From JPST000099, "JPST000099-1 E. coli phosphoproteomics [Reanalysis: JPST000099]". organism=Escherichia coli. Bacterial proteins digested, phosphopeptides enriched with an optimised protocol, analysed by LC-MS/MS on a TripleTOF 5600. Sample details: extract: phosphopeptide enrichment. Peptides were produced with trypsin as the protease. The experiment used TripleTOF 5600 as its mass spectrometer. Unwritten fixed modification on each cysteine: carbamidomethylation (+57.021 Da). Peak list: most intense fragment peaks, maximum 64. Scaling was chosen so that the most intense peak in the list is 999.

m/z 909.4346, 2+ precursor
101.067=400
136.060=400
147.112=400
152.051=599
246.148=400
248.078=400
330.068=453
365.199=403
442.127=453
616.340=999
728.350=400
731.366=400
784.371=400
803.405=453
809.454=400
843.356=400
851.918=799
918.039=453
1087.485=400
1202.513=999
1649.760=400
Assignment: DRLDNNDMIDQLEAR (prob. 90%)
PTMs: none | Monoisotopic mass: 1816.8374 Da | Precursor mass error: +9.5 ppm | Matched intensity: 38% | Cleavages seen: 4 of 14 | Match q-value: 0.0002 | From protein: 4-hydroxy-3-methylbut-2-en-1-yl diphosphate synthase (flavodoxin) (ispG, P62622) | Protein positions: 337-351 | Organism: Escherichia coli | Stretches of unproven order: R2-D7, M8-I9, Q11-R15
Peak annotations:
* 616.340 = y5
* 731.366 = y6
* 843.356 = b7
* 851.918 = y14 2+
* 1087.485 = b9
* 1202.513 = b10